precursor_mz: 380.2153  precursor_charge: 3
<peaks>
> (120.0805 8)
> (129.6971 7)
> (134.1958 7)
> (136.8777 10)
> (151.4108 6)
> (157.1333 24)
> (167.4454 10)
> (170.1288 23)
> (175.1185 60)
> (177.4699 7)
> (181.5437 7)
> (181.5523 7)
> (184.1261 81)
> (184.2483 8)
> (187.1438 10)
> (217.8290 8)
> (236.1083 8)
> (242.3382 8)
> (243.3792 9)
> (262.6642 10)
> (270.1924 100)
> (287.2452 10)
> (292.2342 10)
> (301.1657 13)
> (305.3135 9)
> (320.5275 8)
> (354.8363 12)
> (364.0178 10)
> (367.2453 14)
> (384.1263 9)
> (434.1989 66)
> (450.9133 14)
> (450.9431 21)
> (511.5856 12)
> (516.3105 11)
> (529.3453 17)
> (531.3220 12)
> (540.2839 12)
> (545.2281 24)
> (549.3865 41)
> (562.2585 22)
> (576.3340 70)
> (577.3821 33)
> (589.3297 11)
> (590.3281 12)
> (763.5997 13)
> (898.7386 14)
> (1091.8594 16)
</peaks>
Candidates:
- RLPPIQSGDR [near certain]
Mods: none; Calculated monoisotopic mass: 1137.6255 Da; Precursor error: -1.2 ppm; Matched intensity: 47%; Protein: Small ribosomal subunit protein bS18c (rps18, P56807); Organism: Arabidopsis thaliana; Measured neutral mass: 1137.624 Da; Residues whose order the peaks leave open: R1-L2, P4-I5, S7-D9
Matched peaks: 175.1185 is y1, 184.1261 is b3^2, 270.1924 is b2, 367.2453 is b3, 434.1989 is y4, 545.2281 is y5-NH3, 549.3865 is a5, 562.2585 is y5, 577.3821 is b5

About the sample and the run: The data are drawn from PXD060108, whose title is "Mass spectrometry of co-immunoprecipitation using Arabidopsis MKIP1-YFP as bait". Derived from Arabidopsis thaliana. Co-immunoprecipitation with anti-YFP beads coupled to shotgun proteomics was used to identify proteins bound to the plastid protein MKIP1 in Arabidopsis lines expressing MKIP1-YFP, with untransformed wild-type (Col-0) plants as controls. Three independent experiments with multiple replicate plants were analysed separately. Experimental condition: strain: Col-0; extract: anti-YFP co-immunoprecipitate. Protein cleavage by trypsin. Which instrument? Q Exactive. Fragment m/z values are singly charged equivalents where a charge could be assigned, and as recorded otherwise.